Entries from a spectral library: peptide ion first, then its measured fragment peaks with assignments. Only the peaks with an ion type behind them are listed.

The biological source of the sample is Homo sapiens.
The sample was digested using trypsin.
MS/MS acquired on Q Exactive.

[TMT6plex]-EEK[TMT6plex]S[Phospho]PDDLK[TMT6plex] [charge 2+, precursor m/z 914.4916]
1242.643  8 "b(7)-H3PO4 13C"
1241.631  7 "b(7)-H3PO4"
865.500  5 "precursor-H3PO4^2+"
845.512  6 "b(3)"
816.464  13 "y(5)"
604.385  10 "y(3)"
489.359  28 "y(2)"
488.255  5 "b(2)"
460.260  4 "a(2)"
376.275  19 "y(1)"
359.210  7 "b(1)"
331.218  4 "a(1)"
230.170  100 "cleaved tag"
Match probability: 99%

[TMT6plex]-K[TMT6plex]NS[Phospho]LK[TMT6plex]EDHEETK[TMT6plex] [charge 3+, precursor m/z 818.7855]
1484.906  5 "b(7)-H3PO4"
1116.537  5 "y(7)"
987.490  5 "y(6)"
872.466  47 "y(5)"
786.126  25 "precursor-H3PO4^3+"
770.493  11 "b(3)-H3PO4"
742.955  33 "b(7)-H3PO4^2+"
735.410  13 "y(4)"
717.400  7 "y(4)-H2O"
701.472  10 "b(2)"
606.365  22 "y(3)"
587.427  15 "b(1)"
559.434  9 "a(1)"
477.323  22 "y(2)"
376.276  19 "y(1)"
230.170  100 "cleaved tag"
110.071  7 "Imm-H"
Match probability: 99%